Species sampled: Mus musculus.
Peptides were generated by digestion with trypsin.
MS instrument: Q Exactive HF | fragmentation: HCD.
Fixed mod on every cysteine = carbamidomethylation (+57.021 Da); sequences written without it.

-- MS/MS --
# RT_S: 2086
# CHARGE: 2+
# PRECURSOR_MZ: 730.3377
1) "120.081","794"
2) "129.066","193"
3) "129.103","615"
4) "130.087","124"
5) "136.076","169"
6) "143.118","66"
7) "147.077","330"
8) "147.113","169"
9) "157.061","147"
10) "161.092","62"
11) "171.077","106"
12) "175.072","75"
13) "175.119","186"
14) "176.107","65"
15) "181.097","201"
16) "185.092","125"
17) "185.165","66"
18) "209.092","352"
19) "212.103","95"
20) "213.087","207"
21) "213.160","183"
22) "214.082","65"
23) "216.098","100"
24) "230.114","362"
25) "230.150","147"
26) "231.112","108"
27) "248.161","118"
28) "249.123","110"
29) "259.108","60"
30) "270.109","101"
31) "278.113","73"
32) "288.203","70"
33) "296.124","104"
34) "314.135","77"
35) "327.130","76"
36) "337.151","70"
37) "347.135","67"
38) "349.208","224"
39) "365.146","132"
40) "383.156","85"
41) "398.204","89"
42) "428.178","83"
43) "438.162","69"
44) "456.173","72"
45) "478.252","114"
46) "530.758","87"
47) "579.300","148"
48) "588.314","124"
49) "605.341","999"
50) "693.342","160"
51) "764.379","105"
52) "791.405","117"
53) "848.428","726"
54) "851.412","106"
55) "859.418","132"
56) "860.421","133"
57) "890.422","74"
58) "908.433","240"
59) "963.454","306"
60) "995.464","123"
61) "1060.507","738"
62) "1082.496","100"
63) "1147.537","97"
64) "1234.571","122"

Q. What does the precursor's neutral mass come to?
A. The value is 1458.661 Da, the product of (m/z − 1.00728) and 2.

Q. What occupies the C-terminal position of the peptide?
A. K, lysine.

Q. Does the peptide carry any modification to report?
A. Negative.

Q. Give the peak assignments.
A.
| m/z | ion |
|---|---|
| 147.113 | y1 +K |
| 248.161 | y2 +T |
| 349.208 | y3 +T |
| 478.252 | y4 +E |
| 579.300 | y5 +T |
| 693.342 | y6 +N |
| 764.379 | y7 +A |
| 851.412 | y8 +S |
| 908.433 | y9 +G |
| 995.464 | y10 +S |
| 1082.496 | y11 +S |
| 129.103 | y1-H2O |
| 130.087 | y1-NH3 |
| 230.150 | y2-H2O |
| 890.422 | y9-H2O |
| 259.108 | b2-H2O |
| 249.123 | a2 |
| 216.098 | GSA internal |
| 120.081 | imm. F |

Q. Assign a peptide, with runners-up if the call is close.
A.
* EFTSSGSANTETTK	90%